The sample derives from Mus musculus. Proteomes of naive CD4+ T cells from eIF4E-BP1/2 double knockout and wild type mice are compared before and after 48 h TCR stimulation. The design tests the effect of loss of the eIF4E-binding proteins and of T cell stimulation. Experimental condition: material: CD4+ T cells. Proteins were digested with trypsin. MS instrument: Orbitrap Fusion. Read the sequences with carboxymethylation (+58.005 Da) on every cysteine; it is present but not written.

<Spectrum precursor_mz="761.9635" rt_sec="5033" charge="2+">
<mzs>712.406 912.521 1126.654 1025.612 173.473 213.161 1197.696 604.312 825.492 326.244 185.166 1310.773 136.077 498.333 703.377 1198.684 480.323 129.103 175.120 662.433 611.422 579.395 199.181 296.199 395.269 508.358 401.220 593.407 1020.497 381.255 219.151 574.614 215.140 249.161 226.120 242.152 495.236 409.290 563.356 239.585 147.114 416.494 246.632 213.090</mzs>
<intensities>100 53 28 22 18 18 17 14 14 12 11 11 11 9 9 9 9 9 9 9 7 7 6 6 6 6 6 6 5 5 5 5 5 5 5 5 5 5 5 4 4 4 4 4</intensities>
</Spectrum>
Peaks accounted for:
175.120,y1
401.220,y3
712.406,y6
825.492,y7
912.521,y8
1025.612,y9
1126.654,y10
1197.696,y11
1310.773,y12
213.161,b2
326.244,b3
498.333,b5
611.422,b6
480.323,b5-18
593.407,b6-18
185.166,a2
215.140,internal-TL
Candidates, best first:
* VLLATLSIPITPER: 99%
Monoisotopic mass: 1521.9130 Da
Explained intensity: 65%
Cleavages seen: 9 of 13
Stretches of unproven order: V1-L2, P9-T11, P12-E13